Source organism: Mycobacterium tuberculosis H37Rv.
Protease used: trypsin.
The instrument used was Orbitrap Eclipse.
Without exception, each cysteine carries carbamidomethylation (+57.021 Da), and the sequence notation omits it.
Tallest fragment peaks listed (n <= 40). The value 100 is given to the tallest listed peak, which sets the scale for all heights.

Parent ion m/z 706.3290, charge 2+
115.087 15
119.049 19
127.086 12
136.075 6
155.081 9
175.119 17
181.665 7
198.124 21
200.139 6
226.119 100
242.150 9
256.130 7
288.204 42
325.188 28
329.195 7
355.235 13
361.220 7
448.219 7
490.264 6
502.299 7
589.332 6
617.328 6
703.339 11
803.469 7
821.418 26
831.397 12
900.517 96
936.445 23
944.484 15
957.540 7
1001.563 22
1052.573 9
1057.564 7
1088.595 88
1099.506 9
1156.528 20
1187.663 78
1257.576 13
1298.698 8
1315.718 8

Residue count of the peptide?
13 residues long.

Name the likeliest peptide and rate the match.
  GPTGYDGFDVDLR	secure

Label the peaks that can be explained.
y2 (288.204), y7 (821.418), y8 (936.445), y10 (1156.528), y1 (175.119), y11 (1257.576), a2 (127.086), y9 (1099.506), b2 (155.081), y4 (502.299), b3 (256.130), y5 (617.328), imm Y (136.075)
Probable co-eluting peptide: LLQLLQGDTTPGR [z=2] - y3 (329.195), b3 (355.235), y7 (703.339), y8 (831.397), y9 (944.484), y10 (1057.564)